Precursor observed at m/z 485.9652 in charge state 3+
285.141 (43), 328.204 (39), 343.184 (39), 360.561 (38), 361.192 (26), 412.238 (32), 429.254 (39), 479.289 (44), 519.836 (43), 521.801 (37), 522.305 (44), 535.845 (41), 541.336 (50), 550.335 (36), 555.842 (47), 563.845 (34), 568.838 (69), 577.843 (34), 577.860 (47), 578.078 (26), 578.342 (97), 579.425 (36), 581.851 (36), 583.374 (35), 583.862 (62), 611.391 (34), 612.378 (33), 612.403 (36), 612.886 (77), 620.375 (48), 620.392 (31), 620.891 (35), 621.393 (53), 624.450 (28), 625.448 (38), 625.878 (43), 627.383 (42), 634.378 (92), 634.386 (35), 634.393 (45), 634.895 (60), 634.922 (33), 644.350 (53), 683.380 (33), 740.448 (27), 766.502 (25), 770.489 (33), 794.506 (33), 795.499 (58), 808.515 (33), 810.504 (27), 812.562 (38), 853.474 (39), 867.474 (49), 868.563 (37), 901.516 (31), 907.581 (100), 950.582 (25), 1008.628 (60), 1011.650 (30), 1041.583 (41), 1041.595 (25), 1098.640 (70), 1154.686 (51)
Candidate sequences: {"MKTPWKVLLGLLG": "90%"}
Share of listed intensity explained: 14%
Cleavages seen: 4 of 12
From protein: Dipeptidyl peptidase 4 (Dpp4, P28843)
Location: 1-13
Species: Mus musculus
Annotated peaks:
* 343.184 = b3-H2O
* 361.192 = b3
* 568.838 = b10-H2O 2+
* 577.843 = b10 2+
* 625.878 = b11-NH3 2+
* 634.386 = b11 2+
* 812.562 = y8
* 853.474 = b7-H2O
* 1154.686 = b10

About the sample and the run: Sample organism: Mus musculus. Sample conditions: material: liver; extract: endogenous peptide extract. A protease was not used on the sample before the peptides were measured. What were the spectra measured on? timsTOF HT.